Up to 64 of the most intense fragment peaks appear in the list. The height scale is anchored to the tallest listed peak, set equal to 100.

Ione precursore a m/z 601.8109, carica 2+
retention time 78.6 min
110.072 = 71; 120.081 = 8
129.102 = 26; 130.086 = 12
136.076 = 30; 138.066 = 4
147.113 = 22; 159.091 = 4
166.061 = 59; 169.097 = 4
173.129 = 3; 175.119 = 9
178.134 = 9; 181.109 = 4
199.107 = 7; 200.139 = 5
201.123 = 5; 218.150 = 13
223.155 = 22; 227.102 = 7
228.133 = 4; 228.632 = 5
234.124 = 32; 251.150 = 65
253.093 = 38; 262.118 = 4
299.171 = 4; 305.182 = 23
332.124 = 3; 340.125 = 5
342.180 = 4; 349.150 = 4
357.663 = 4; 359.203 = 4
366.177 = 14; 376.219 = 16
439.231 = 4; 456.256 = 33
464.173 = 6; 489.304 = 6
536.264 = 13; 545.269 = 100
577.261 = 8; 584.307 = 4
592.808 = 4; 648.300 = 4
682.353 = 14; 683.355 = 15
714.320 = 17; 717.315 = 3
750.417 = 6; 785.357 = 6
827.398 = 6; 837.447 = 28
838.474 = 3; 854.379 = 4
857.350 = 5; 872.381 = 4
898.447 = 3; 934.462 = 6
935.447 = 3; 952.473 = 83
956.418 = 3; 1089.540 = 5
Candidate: IHDSFNLASAK
Probability correct: 0.99
Modifications: none | Calculated monoisotopic mass: 1201.6091 Da | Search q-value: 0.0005 | Organism: Mus musculus | Observed mass: 1201.607 Da | Specificity: one end was not made by the enzyme | Order not fixed by the main ion series: F5-N6
Explained peaks:
immonium H	110.072
immonium F	120.081
y1-H2O	129.102
y1-NH3	130.086
y1	147.113
y2-H2O	200.139
y2-NH3	201.123
y2	218.150
a2	223.155
int(NL)	228.133
int(FN-CO)	234.124
b2	251.150
int(HD)	253.093
int(FN)	262.118
int(NLA)	299.171
y3	305.182
int(HDS)	340.125
b6-NH3²⁺	349.150
b6²⁺	357.663
b3	366.177
y4	376.219
y5	489.304
y10-H2O²⁺	536.264
y10²⁺	545.269
prec-H2O²⁺	592.808
b6	714.320
y7	750.417
b7	827.398
y8	837.447
b8	898.447
y9-H2O	934.462
y9-NH3	935.447
y9	952.473
y10	1089.540

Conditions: The sample was sourced from Mus musculus. Conditions of this sample: genotype: wild type; material: intestine; extract: integral membrane fraction (carbonate-extracted); time: adult. The enzyme used for digestion was trypsin.